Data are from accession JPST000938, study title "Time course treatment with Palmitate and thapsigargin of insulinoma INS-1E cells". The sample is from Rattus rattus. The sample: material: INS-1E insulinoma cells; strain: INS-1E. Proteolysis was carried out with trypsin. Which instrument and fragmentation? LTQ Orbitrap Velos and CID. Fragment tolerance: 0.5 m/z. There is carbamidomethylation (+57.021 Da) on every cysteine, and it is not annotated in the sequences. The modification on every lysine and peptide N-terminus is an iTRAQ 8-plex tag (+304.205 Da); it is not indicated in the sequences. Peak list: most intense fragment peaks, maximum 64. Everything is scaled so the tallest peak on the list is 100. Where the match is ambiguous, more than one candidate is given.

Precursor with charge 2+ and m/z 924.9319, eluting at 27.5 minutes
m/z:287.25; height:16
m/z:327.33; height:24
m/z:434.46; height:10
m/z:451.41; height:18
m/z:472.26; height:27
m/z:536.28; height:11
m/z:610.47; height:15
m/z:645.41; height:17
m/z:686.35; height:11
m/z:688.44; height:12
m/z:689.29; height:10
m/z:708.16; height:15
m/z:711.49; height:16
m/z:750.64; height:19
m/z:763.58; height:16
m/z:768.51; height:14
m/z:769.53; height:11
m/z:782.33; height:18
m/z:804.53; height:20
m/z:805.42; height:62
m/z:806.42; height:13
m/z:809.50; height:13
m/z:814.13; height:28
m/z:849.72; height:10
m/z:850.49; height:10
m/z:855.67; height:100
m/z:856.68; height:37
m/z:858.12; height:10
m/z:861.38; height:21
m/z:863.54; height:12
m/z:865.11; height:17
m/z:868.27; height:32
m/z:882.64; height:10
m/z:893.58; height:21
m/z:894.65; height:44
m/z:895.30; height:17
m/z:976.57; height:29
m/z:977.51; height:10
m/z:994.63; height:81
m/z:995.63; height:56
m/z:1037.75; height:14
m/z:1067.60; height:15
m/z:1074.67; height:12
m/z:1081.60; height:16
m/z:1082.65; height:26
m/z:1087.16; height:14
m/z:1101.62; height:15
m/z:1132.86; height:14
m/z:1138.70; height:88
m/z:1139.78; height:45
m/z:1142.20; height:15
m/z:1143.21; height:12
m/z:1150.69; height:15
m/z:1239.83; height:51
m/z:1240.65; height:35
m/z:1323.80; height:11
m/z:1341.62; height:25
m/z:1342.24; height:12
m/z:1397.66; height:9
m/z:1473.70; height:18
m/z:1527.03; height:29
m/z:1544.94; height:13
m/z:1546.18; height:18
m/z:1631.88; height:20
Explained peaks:
y6 610.47
y7 711.49
b5-H2O 750.64
b5 768.51
y8 782.33
b6 855.67
b6+i 856.68
y10-H2O 976.57
y10-H2O+i 977.51
y10 994.63
y10+i 995.63
b8 1067.60
y11 1081.60
b9 1138.70
b9+i 1139.78
y12-H2O 1150.69
b10 1239.83
b10+i 1240.65
b12 1397.66
y15 1473.70
Best hit: AGM(ox)TSSPDATTGQTFG
Confidence: 0.90
Mods: oxidation on M3
Formula: C69[13C]7H121N20[15N]O30S
Share of listed intensity explained: 47%
Bonds covered: 7 of 15
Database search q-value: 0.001
Residues whose order the peaks leave open: G2-S5, P7-D8, T11-G12, Q13-G16